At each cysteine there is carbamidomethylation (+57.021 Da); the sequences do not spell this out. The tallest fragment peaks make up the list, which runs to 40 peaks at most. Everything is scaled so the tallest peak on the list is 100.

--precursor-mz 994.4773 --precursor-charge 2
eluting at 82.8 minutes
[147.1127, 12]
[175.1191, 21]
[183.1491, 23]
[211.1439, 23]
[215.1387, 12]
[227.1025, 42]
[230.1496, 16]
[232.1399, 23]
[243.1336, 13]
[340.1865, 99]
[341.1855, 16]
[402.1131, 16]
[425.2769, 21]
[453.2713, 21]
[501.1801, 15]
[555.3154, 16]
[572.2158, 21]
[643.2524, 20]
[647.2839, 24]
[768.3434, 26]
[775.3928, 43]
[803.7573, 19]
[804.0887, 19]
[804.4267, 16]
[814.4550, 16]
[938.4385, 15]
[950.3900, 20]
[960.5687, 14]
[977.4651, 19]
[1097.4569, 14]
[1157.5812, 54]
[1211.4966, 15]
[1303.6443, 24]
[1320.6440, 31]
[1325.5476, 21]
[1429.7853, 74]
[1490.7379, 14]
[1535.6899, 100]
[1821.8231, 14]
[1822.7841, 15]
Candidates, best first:
- IPELPINNFTSDWNDGR [confident]
Modified residues: none
Formula: C88H130N24O29
Calculated monoisotopic mass: 1986.9436 Da
Matched intensity: 50%
Bonds covered: 10 of 16
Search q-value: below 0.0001
Observed mass: 1986.940 Da
Order not fixed by the main ion series: I1-P2, P5-I6, T10-D12, W13-D15
Peak assignments: {"175.1191": "y1", "183.1491": "a2", "211.1439": "b2", "215.1387": "internal-EL-CO", "227.1025": "internal-PE", "232.1399": "y2", "243.1336": "internal-EL", "340.1865": "b3", "425.2769": "a4", "453.2713": "b4", "647.2839": "y5", "768.3434": "y13(2+)", "950.3900": "y8", "1097.4569": "y9", "1211.4966": "y10", "1325.5476": "y11", "1535.6899": "y13"}
Apparently also in the isolation window: AIAELGIYPAVDPLDSTSR, charge 2, m/z 994.52; its peaks: b6 555.3154, y7 775.3928, y11 1157.5812, y12 1320.6440, y14 1490.7379

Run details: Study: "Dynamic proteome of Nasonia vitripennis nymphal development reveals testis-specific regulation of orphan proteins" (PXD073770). The sample derives from Nasonia vitripennis. Proteomic profiling of heads, legs and testes of Nasonia vitripennis males across four successive pupal stages (white, red-eyed white, bicolor, black nymph), with a focus on testis differentiation. Each tissue and stage was sampled as three independent pools of 64 wasps. The proteins had been digested by trypsin. Source instrument: Q Exactive HF.